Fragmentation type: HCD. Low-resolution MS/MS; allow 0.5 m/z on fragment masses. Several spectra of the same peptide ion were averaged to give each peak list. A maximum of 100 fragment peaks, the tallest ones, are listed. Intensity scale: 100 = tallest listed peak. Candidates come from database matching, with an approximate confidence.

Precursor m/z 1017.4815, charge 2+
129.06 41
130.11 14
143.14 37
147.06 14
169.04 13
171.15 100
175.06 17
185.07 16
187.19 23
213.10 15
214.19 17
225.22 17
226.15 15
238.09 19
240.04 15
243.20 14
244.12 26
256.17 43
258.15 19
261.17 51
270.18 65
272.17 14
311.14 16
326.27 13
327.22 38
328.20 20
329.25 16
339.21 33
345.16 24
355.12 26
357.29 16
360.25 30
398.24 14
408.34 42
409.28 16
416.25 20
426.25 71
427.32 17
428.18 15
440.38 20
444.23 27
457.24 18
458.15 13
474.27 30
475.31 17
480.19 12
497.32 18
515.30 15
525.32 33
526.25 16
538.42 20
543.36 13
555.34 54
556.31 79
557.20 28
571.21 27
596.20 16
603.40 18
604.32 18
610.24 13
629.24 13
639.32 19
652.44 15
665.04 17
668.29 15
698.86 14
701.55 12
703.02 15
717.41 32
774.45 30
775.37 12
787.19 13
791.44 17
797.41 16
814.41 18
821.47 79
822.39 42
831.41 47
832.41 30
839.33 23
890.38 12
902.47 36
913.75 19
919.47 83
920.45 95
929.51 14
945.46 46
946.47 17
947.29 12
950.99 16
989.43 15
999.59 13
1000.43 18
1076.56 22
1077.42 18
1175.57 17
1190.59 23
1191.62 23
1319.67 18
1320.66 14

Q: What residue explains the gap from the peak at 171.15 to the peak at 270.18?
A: The observed gap, 99.03, agrees with the residue mass of valine (V), 99.07.

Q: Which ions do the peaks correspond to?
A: y1 +K (147.06), y2 +N (261.17), y3 +V (360.25), y4 +N (474.27), y5 +E (603.40), y6 +N (717.41), y7 +G (774.45), y8 +G (831.41), y9 +N (945.46), y10 +M (1076.56), y11 +N (1190.59), y12 +E (1319.67), b2 +AV (171.15), b3 +V (270.18), b4 +S (357.29), b5 +S (444.23), b6 +V (543.36), y1-H2O (129.06), y2-H2O (243.20), y2-NH3 (244.12), y4-NH3 (457.24), y8-NH3 (814.41), b4-H2O (339.21), b5-H2O (426.25), b6-H2O (525.32), a2 (143.14), a5 (416.25), a6 (515.30), b5-H2O 13C (427.32), b6-H2O 13C (526.25), y7 13C (775.37), y8 13C (832.41), y9 13C (946.47), y10 13C (1077.42), y12 13C (1320.66)

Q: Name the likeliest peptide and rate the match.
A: AVVSSVATENMNGGNENVNK
Certainty: secure, 99%